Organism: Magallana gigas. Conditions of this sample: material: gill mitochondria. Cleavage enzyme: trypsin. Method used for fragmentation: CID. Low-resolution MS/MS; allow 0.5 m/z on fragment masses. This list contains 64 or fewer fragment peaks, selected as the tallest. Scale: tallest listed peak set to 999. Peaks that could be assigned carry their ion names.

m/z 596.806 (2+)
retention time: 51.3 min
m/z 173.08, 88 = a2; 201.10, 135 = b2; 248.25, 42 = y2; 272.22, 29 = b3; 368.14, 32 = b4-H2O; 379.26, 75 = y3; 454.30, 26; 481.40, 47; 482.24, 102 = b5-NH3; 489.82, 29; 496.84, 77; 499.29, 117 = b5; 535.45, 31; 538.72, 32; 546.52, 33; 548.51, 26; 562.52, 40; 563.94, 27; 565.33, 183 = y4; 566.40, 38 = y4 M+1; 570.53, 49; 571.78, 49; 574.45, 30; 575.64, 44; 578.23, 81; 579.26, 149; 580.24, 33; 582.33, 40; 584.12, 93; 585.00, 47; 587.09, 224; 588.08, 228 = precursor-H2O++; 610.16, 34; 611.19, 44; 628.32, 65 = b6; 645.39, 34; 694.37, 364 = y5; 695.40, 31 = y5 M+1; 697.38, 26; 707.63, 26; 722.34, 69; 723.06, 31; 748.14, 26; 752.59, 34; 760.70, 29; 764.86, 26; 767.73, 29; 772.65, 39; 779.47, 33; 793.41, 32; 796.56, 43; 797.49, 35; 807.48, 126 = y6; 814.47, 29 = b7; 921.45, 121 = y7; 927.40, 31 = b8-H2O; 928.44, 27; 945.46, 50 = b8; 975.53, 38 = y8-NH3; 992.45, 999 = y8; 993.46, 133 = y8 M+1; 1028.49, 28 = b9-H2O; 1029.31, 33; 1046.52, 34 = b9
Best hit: TVANIEWMTK
How sure: 0.99
PTMs: none; Elemental formula: C53H85N13O16S; Calculated monoisotopic mass: 1191.5958 Da; Observed mass: 1191.597 Da; Residues the ladder does not order: T1-V2